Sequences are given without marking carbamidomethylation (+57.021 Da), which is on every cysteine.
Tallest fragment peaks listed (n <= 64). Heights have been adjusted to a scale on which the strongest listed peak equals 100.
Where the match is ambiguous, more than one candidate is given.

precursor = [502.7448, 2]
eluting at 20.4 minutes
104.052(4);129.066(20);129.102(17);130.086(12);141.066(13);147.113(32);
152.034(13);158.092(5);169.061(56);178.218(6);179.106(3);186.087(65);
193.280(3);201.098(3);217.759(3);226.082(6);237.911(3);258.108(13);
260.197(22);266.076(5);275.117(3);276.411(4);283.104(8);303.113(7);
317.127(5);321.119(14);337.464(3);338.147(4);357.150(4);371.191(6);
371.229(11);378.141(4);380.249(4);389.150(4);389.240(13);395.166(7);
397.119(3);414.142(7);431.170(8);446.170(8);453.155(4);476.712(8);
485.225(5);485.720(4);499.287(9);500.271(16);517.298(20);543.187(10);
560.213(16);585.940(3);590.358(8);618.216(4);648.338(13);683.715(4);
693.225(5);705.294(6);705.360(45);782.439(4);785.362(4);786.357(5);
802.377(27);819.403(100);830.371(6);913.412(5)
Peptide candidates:
1. GQNGMQEIK	0.99
Modifications: none
Calculated mass: 1003.4757 Da
Mass error: -0.6 ppm
Explained intensity: 69%
Bond coverage: 7 of 8
From protein: Leucine--tRNA ligase (leuS, A5FMG2)
Residues: 423-431
Species: Flavobacterium johnsoniae
Neutral mass: 1003.475 Da
Matched peaks:
ion	m/z
imm. M	104.052
y1-H2O	129.102
y1-NH3	130.086
y1	147.113
a2	158.092
b2-NH3	169.061
b2	186.087
internal-QE	258.108
y2	260.197
b3-NH3	283.104
internal-NGM	303.113
internal-GMQ	317.127
b4	357.150
internal-QEI	371.191
y3-H2O	371.229
internal-MQE	389.150
y3	389.240
internal-QNGM	431.170
internal-GMQE	446.170
y4-H2O	499.287
y4-NH3	500.271
y4	517.298
y5	648.338
y6	705.360
y7-NH3	802.377
y7	819.403

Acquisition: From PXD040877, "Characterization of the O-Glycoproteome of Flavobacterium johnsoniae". Species: Flavobacterium johnsoniae UW101. Experimental condition: strain: UW101; extract: SDS-PAGE gel bands, trypsin digest. The digest was prepared with trypsin. The instrument in this experiment was Orbitrap Fusion Lumos.